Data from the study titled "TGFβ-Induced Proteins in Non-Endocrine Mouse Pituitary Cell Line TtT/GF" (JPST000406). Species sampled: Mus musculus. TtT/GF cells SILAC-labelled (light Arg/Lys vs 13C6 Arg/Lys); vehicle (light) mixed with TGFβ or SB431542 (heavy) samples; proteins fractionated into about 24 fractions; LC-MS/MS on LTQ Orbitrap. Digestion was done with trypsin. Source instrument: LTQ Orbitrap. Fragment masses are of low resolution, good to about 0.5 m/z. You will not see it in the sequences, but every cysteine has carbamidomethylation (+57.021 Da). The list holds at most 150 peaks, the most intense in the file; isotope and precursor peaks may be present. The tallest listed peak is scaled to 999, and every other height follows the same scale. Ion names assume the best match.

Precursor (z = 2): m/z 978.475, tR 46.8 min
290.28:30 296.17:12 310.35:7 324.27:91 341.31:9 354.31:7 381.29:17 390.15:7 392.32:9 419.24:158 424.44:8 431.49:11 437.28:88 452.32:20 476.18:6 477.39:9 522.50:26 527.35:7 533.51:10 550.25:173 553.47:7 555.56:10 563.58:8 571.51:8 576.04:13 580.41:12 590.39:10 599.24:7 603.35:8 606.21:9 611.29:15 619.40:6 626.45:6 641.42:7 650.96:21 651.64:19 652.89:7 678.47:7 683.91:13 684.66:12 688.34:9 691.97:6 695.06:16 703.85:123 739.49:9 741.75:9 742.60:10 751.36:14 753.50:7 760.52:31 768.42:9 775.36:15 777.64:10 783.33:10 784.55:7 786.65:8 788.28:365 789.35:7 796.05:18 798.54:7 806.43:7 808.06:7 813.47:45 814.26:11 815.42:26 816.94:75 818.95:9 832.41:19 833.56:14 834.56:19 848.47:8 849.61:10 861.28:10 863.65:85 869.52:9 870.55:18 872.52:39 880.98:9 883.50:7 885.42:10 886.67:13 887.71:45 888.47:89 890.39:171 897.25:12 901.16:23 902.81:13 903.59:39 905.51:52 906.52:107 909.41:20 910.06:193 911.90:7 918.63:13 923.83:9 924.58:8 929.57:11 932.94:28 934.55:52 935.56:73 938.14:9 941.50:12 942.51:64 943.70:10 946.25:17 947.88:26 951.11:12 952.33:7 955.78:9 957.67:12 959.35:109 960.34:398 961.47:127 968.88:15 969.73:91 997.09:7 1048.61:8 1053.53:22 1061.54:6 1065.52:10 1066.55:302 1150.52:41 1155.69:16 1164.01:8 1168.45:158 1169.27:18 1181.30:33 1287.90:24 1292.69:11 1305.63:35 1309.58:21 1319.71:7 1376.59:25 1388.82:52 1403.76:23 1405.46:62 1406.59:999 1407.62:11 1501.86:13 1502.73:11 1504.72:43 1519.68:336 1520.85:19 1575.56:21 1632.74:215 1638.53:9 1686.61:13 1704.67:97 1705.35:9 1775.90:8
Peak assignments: 788.28 y7, 1066.55 y9 +YD, 1309.58 y11 +QD, 1406.59 y12 +P, 703.85 y12^2, 1519.68 y13 +L, 760.52 y13^2, 1632.74 y14 +I, 816.94 y14^2, 910.06 y15^2 +W, 324.27 b2 +HW, 437.28 b3 +I, 550.25 b4 +L, 890.39 b7 +PQD, 1053.53 b8 +Y, 1168.45 b9 +D, 1305.63 b10 +H, 1376.59 b11 +A, 1504.72 b12 +Q, 1575.56 b13 +A, 1704.67 b14 +E, 888.47 b15^2 +A, 419.24 b3-H2O, 872.52 b7-H2O, 1150.52 b9-H2O, 969.73 prec-H2O^2, 789.35 y7 iso1, 1169.27 b9 iso1, 1407.62 y12 iso1, 1520.85 y13 iso1
Possible identities:
#1 HWILPQDYDHAQAEAR(+6.02)	high
Calculated mass: 1954.9381 Da | Backbone bonds with an ion: 14 of 15 | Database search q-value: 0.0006 | Precursor neutral mass: 1954.935 Da